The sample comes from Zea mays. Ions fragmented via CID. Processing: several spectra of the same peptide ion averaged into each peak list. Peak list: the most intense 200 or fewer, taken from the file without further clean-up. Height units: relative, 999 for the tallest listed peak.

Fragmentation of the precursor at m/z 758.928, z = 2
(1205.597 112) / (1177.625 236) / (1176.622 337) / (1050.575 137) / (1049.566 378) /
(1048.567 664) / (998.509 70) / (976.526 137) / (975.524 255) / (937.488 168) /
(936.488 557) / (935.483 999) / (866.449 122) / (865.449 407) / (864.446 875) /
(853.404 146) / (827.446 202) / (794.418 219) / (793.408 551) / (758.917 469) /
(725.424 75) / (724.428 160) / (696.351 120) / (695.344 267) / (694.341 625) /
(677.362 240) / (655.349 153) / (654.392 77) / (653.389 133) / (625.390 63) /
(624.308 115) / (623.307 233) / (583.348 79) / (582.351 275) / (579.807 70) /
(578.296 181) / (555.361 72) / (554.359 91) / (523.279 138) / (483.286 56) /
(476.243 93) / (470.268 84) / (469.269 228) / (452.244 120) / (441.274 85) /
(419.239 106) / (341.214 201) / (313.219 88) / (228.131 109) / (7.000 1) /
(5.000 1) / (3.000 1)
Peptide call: GVALQLAAVAFEATR (0.99)
Modifications: none
Chemical formula: C68H113N19O20
Calculated monoisotopic mass: 1515.8409 Da
Matched intensity: 84%
Fragment assignments: 935.483 (y9); 864.446 (y8); 1048.567 (y10); 694.341 (y6); 936.488 (y9 13C); 793.408 (y7); 758.917 (precursor(2+)); 865.449 (y8 13C); 1049.566 (y10 13C); 1176.622 (y11); 582.351 (b6); 695.344 (y6 13C); 1177.625 (y11 13C); 623.307 (y5); 469.269 (b5); 794.418 (y7 13C); 341.214 (b4); 937.488 (y9 13C2); 724.428 (b8); 1050.575 (y10 13C2); 653.389 (b7); 866.449 (y8 13C2); 696.351 (y6 13C2); 452.244 (b5-NH3); 624.308 (y5 13C); 228.131 (b3); 476.243 (y4); 554.359 (a6); 313.219 (a4); 441.274 (a5); 470.268 (b5 13C); 583.348 (b6 13C); 654.392 (b7 13C); 725.424 (b8 13C); 579.807 (y11-H2O(2+)); 625.390 (a7)